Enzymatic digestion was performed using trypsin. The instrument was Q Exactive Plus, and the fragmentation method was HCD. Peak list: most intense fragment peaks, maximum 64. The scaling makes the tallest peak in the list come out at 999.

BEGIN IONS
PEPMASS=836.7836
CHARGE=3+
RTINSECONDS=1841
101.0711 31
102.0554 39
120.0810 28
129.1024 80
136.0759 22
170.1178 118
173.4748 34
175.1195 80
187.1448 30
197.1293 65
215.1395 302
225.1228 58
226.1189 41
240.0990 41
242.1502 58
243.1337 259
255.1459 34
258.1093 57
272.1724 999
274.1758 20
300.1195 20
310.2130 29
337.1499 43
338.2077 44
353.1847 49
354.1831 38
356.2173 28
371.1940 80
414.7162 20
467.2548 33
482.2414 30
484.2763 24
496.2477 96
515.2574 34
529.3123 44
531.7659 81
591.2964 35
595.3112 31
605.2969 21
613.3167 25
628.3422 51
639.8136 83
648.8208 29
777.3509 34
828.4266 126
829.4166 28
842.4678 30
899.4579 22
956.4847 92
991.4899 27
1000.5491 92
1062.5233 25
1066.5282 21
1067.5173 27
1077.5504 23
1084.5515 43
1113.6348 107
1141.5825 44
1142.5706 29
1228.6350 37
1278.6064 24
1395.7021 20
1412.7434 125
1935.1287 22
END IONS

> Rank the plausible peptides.
1. ELIEQLQNKPSDLGTK[+86.0368]LQDPR	highly likely, 90%

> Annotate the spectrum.
y1 at 175.1195; y2 at 272.1724; y4 at 515.2574; y5 at 628.3422; y6 at 842.4678; y8 at 1000.5491; y9 at 1113.6348; y10 at 1228.6350; y12 at 1412.7434; b2 at 243.1337; b3 at 356.2173; b5 at 613.3167; b12 at 1395.7021; y2-NH3 at 255.1459; b2-H2O at 225.1228; b3-H2O at 338.2077; b4-H2O at 467.2548; b5-H2O at 595.3112; a1 at 102.0554; a2 at 215.1395; int EQ-H2O at 240.0990; int QL at 242.1502; int EQ at 258.1093; int PSD at 300.1195; int IEQ-H2O at 353.1847; int IEQ at 371.1940; int LIEQ at 484.2763; imm. Q at 101.0711

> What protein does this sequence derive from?
Stress-induced-phosphoprotein 1 (Stip1, Q60864), residues 154 to 174.

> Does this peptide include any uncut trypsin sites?
No missed cleavages.

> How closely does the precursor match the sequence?
From the calculated m/z, 836.7817, an error of +2.3 ppm follows.

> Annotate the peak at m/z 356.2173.
For m/z 356.2173, the assignment is b3: the first 3 residues (ELI), charge 1+.